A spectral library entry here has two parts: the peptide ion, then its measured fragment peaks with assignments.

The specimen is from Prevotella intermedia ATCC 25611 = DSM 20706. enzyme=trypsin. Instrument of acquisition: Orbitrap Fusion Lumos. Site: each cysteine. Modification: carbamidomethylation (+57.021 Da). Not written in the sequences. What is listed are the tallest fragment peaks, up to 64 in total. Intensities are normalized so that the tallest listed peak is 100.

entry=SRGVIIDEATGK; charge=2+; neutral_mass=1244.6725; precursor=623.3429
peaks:
86.096;27.2 [Imm-L/I], 91.449;4.7, 95.855;4.8, 97.213;5.1, 99.281;6.1
99.590;5.0, 101.071;10.1, 101.731;6.2, 102.054;6.5 [Imm-E], 106.887;5.4
110.071;9.0, 113.616;5.7, 114.536;6.9, 120.080;9.9, 129.065;12.4
129.102;100.0 [y1-H2O], 130.086;32.6 [y1-NH3], 136.075;24.9, 147.112;58.4 [y1], 152.276;8.5
157.530;8.6, 169.097;8.8, 171.112;9.6, 173.128;13.4, 175.118;9.5
178.242;24.4, 180.338;9.2, 186.123;25.5 [y2-H2O], 201.122;13.0, 204.134;64.6 [y2]
223.196;10.1, 226.119;11.9, 227.102;11.6, 254.149;10.3, 276.457;9.6
280.356;9.7, 305.181;66.1 [y3], 351.220;11.1, 358.161;10.7 [int IDE], 376.218;22.1 [y4]
429.250;12.3, 505.262;27.0 [y5], 614.337;39.5 [precursor-H2O^2], 620.293;9.7 [y6], 626.398;25.8 [b6]
659.350;15.8, 711.439;12.8, 741.424;81.3 [b7], 752.318;12.7, 772.433;17.7
846.458;16.3 [y8], 870.465;53.5 [b8], 913.507;18.6 [a9], 941.503;45.4 [b9], 982.147;11.6
1002.537;11.9 [y10], 1042.548;26.8 [b10]
Chance of being right: 0.99

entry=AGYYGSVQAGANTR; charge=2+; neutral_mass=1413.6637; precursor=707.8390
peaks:
101.071;6.2 [a2], 110.071;14.7, 120.080;4.6, 129.066;4.4 [b2], 129.102;73.4
130.086;5.7, 136.075;100.0 [Imm-Y], 143.117;8.7, 147.112;24.2, 159.091;19.2
164.385;3.9, 171.113;5.5, 173.379;3.6, 175.119;10.0 [y1], 181.096;4.4
183.112;3.8, 193.097;6.9 [int GY-CO], 199.107;7.3, 201.123;5.4, 209.092;4.3
209.452;4.2, 215.139;4.0, 221.092;4.6 [int GY], 226.118;13.5 [int GSV-H2O], 244.128;14.9 [int GSV]
247.108;6.2, 277.972;4.3, 292.129;31.0 [b3], 294.182;4.6, 299.139;12.9
333.193;16.0, 349.150;5.3, 371.137;4.6, 372.190;6.0 [int GSVQ], 375.167;4.4
390.209;4.9 [y3], 410.169;5.1, 427.200;6.6, 430.035;3.8, 467.193;4.8
496.256;10.8, 518.268;26.1 [y5], 589.306;34.0 [y6], 654.323;6.3, 658.270;4.3
698.833;5.2 [precursor-H2O^2], 699.341;12.5, 700.339;12.5 [y7-NH3], 717.364;65.7 [y7], 769.354;9.0
816.432;33.5 [y8], 868.422;5.9, 903.464;39.8 [y9], 915.404;4.7, 918.409;5.6
942.473;8.9 [y10-H2O], 955.453;14.0, 960.485;99.3 [y10], 1042.484;24.1, 1048.113;5.0
1082.482;5.0, 1098.143;4.9, 1117.088;5.6, 1123.547;25.0 [y11]
Chance of being right: 0.99

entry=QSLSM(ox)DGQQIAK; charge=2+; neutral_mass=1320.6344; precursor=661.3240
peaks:
99.091;7.2, 99.543;5.5, 101.071;13.3 [a1], 102.536;7.2, 108.350;5.3
110.940;5.5, 119.380;8.5, 120.750;5.9, 120.829;6.8, 121.208;6.5
129.102;20.4 [y1-H2O], 129.184;6.8, 130.085;13.0 [y1-NH3], 130.865;6.6, 130.997;6.7
137.742;7.7, 147.113;44.5 [y1], 153.066;10.2, 154.050;8.7, 170.003;7.9
173.128;14.4, 178.242;15.6, 187.336;8.7, 188.103;20.2 [a2], 198.087;25.8 [b2-H2O]
200.139;10.7 [y2-H2O], 201.123;11.1 [y2-NH3], 216.098;33.2 [b2], 218.150;65.2 [y2], 236.926;9.7
266.150;18.7, 298.587;10.4, 311.171;33.0 [b3-H2O], 329.181;23.6 [b3], 330.768;9.2
331.234;25.4 [y3], 356.512;9.0, 373.074;9.7, 381.177;41.5, 383.191;14.7
399.188;25.2 [b4-NH3], 456.233;15.7, 459.297;15.2 [y4], 497.239;18.1 [y9^2], 528.211;16.5
545.239;10.2 [b5-H2O], 598.364;13.7, 611.809;19.1, 620.319;34.3, 621.309;12.3
631.838;12.6, 644.316;13.1, 644.373;47.3 [y6], 652.320;73.5 [precursor-H2O^2], 759.401;100.0 [y7]
842.433;13.9 [y8-CH4SO], 892.372;10.7, 906.437;26.4 [y8], 929.467;40.3 [y9-CH4SO], 993.466;53.6 [y9]
1065.058;12.1, 1106.547;15.5 [y10], 1132.451;10.8, 1193.575;13.4 [y11]
Chance of being right: 0.99

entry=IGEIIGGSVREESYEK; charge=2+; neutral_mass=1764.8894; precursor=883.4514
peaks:
101.071;9.6, 129.102;17.2 [y1-H2O], 130.086;12.3 [y1-NH3], 136.076;5.7 [Imm-Y], 147.113;18.5 [y1]
157.133;5.5, 171.113;22.8 [b2], 185.128;6.9, 187.071;5.6 [int GE], 199.180;7.3
215.139;5.9 [int EI-CO], 240.134;5.7, 243.134;5.6 [int EI], 246.156;8.2, 258.145;16.5 [y2-H2O]
262.139;7.5, 272.161;9.7 [a3], 276.155;10.8 [y2], 300.155;98.1 [b3], 313.187;8.0
363.187;11.1, 385.244;21.6 [a4], 413.239;30.8 [b4], 414.237;6.8, 526.250;9.5 [y4]
593.277;11.5, 620.791;10.4 [y11^2], 677.336;10.7 [y12^2], 722.320;5.6, 733.875;11.1 [y13^2]
783.369;7.1, 793.354;12.2, 798.396;6.7 [y14^2], 826.909;9.8 [y15^2], 827.403;15.8 [y15^2+i]
874.441;6.7 [precursor-H2O^2], 874.937;8.4 [precursor-NH3^2], 921.448;9.4, 940.429;5.7 [y7], 1032.487;7.9
1050.492;26.8, 1094.470;13.1, 1112.480;16.0, 1126.531;6.5 [y9], 1163.573;15.4
1183.548;13.0 [y10], 1207.547;5.7, 1222.562;8.2 [y11-H2O], 1223.554;11.7 [y11-NH3], 1225.561;7.4
1240.575;100.0 [y11], 1320.622;5.5, 1327.675;6.8 [b13], 1335.646;5.9 [y12-H2O], 1336.630;13.2 [y12-NH3]
1353.653;62.1 [y12], 1454.689;8.4, 1462.743;7.6, 1466.746;8.6 [y13], 1491.749;5.7
1591.784;6.2 [a15], 1619.782;8.7 [b15], 1620.781;9.5 [b15+i], 1637.802;5.8
Chance of being right: 0.99